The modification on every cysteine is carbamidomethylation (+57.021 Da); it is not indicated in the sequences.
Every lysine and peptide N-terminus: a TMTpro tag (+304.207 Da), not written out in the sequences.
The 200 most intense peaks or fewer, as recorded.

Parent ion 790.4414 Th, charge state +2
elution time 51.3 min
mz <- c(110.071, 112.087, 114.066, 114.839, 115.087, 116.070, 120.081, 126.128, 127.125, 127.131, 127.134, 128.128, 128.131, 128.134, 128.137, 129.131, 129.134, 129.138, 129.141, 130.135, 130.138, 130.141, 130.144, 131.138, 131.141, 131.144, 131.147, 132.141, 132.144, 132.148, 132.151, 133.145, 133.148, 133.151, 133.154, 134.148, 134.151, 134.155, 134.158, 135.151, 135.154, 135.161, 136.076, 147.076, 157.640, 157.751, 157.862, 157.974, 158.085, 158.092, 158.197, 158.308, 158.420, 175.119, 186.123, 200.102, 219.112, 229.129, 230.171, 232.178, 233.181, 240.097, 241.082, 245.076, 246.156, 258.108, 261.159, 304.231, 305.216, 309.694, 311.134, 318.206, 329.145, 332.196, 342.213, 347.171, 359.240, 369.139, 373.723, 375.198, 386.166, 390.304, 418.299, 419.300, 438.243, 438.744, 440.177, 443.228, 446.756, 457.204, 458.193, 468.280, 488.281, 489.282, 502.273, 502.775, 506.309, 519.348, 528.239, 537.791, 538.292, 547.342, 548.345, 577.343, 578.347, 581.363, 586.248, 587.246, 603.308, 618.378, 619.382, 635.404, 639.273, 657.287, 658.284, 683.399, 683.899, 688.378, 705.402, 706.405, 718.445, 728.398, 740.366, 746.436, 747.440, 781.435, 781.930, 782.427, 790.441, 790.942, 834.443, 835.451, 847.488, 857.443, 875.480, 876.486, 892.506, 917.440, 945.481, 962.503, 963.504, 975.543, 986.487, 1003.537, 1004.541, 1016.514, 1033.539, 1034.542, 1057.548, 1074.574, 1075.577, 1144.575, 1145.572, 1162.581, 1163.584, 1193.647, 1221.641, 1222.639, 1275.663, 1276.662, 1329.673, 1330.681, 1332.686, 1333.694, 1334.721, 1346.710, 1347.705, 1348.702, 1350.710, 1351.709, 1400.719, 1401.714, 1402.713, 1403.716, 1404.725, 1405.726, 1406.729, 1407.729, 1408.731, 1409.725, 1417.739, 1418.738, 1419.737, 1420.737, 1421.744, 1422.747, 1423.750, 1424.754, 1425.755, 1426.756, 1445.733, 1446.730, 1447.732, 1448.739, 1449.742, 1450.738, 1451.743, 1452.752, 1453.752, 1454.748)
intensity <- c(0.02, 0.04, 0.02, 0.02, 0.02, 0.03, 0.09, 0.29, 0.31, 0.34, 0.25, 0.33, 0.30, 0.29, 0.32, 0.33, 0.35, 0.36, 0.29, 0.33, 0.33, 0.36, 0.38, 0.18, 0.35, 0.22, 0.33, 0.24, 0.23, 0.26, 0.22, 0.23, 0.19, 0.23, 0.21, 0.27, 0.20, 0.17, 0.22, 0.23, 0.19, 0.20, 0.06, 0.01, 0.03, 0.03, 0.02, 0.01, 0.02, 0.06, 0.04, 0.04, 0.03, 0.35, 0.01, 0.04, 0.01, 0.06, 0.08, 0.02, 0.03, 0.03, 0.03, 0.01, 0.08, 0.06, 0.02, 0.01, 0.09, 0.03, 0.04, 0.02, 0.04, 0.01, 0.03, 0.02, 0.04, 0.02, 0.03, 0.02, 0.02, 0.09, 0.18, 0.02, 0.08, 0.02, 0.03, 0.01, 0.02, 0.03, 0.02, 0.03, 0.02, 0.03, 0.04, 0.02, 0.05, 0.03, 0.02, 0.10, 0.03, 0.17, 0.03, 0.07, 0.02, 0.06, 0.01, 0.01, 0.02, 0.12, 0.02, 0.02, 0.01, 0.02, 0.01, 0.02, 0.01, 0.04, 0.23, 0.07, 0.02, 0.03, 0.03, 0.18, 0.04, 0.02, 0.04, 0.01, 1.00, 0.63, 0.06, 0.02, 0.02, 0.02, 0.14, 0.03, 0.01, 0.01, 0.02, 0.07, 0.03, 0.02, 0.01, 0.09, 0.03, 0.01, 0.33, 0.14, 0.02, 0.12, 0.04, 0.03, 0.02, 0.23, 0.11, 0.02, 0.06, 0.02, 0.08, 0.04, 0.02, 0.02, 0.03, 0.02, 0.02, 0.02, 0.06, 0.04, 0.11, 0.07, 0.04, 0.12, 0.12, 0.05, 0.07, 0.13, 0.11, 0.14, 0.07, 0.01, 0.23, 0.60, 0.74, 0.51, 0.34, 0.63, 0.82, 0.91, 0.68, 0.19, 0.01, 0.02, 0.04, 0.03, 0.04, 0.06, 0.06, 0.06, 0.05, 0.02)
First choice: LEAQEQAFLAR (99%)
Modifications: only the fixed ones | Monoisotopic mass: 1578.8690 Da | Error: -0.5 ppm | Bonds covered: 10 of 10 | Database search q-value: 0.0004 | Taxon: Homo sapiens | Order not shown by the fragments: none
Matched peaks:
112.09 → Imm-R-NH3
120.08 → Imm-F
126.13 → reporter ion
127.13 → reporter ion
127.13 → reporter ion
127.13 → reporter ion
128.13 → reporter ion
128.13 → reporter ion
128.13 → reporter ion
128.14 → reporter ion
129.13 → reporter ion
129.13 → reporter ion
129.14 → reporter ion
129.14 → reporter ion
130.14 → reporter ion
130.14 → reporter ion
130.14 → reporter ion
130.14 → reporter ion
131.14 → reporter ion
131.14 → reporter ion
131.14 → reporter ion
131.15 → reporter ion
132.14 → reporter ion
132.14 → reporter ion
132.15 → reporter ion
132.15 → reporter ion
133.15 → reporter ion
133.15 → reporter ion
133.15 → reporter ion
133.15 → reporter ion
134.15 → reporter ion
134.15 → reporter ion
134.16 → reporter ion
134.16 → reporter ion
135.15 → reporter ion
135.15 → reporter ion
135.16 → reporter ion
158.09 → y1-NH3
175.12 → y1
229.13 → y2-NH3
246.16 → y2
305.22 → intact tag
311.13 → internal EAQ-H2O
329.15 → internal EAQ
332.20 → internal AFL
342.21 → y3-NH3
347.17 → internal QAF
359.24 → y3
386.17 → internal QEQ
390.30 → a1
418.30 → b1
419.30 → b1 13C
457.20 → internal AQEQ
489.28 → y4-NH3
506.31 → y4
519.35 → a2
547.34 → b2
548.35 → b2 13C
577.34 → y5
578.35 → y5 13C
618.38 → b3
619.38 → b3 13C
688.38 → y6-NH3
705.40 → y6
706.41 → y6 13C
718.45 → a4
746.44 → b4
747.44 → b4 13C
781.44 → precursor-H2O++
781.93 → precursor-NH3++
782.43 → precursor-NH3++ 13C
790.44 → precursor++
790.94 → precursor++ 13C
834.44 → y7
835.45 → y7 13C
847.49 → a5
875.48 → b5
876.49 → b5 13C
945.48 → y8-NH3
962.50 → y8
963.50 → y8 13C
975.54 → a6
1003.54 → b6
1004.54 → b6 13C
1016.51 → y9-NH3
1033.54 → y9
1034.54 → y9 13C
1057.55 → b7-NH3
1074.57 → b7
1075.58 → b7 13C
1144.58 → y10-H2O
1145.57 → y10-H2O 13C
1162.58 → y10
1163.58 → y10 13C
1193.65 → a8
1221.64 → b8
1222.64 → b8 13C
1334.72 → b9

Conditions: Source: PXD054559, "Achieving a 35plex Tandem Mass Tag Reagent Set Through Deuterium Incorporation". The biological material was derived from Homo sapiens. Conditions of this sample: material: cells. Proteolysis: trypsin. Acquired with HCD fragmentation.